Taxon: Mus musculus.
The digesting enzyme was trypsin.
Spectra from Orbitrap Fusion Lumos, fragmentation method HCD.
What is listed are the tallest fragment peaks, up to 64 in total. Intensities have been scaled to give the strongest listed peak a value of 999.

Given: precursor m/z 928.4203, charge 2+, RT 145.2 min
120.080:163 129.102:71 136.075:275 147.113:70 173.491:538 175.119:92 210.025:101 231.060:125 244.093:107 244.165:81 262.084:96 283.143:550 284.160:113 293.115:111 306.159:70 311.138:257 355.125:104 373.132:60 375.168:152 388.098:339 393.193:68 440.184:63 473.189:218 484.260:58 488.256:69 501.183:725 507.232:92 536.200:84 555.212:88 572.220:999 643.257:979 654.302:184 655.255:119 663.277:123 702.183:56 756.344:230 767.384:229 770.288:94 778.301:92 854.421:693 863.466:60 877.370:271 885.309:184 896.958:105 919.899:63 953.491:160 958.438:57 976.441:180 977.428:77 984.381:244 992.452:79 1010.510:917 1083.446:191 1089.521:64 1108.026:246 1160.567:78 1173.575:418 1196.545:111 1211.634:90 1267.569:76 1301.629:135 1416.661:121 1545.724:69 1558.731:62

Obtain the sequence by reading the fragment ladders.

Precursor at m/z 928.4203 and 2+, hence neutral mass 1854.826 Da.

Starting from water plus a proton (19.018), the y series reads from the C-terminus:
y1 175.119: +156.101 = R
y2 306.159: +131.040 = M
y3 393.193: +87.034 = S
y4 507.232: +114.039 = N
y5 654.302: +147.070 = F
y6 767.384: +113.082 = L/I
y7 854.421: +87.037 = S
y8 953.491: +99.070 = V
y9 1010.510: +57.019 = G
y10 1173.575: +163.065 = Y
y11 1301.629: +128.054 = Q
y12 1416.661: +115.032 = D
Gap between the last y ion and the whole peptide (MH+): 439.17 = a gap, not read here

b ladder, read from the N-terminal end, beginning with a proton (1.007):
b2 311.138: +310.131 = a gap, perhaps F + Y
b3 440.184: +129.046 = E
b4 555.212: +115.028 = D

From these steps alone: <gap 310.131>EDQYGVSLFNSMR. Mass does not tell L from I, so L stands for either.

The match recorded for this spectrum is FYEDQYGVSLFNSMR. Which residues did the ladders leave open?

310.131: FY, 310.132 by calculation
Total: 1854.825 Da calculated, 1854.826 Da from the precursor.

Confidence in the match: very high, 99%
Ions assigned: 175.119 (y1), 306.159 (y2), 393.193 (y3), 507.232 (y4), 654.302 (y5), 767.384 (y6), 854.421 (y7), 953.491 (y8), 1010.510 (y9), 1173.575 (y10), 1301.629 (y11), 1416.661 (y12), 1545.724 (y13), 311.138 (b2), 440.184 (b3), 555.212 (b4), 283.143 (a2), 919.899 (prec-NH3(2+)), 536.200 (YEDQ internal), 120.080 (imm F), 136.075 (imm Y)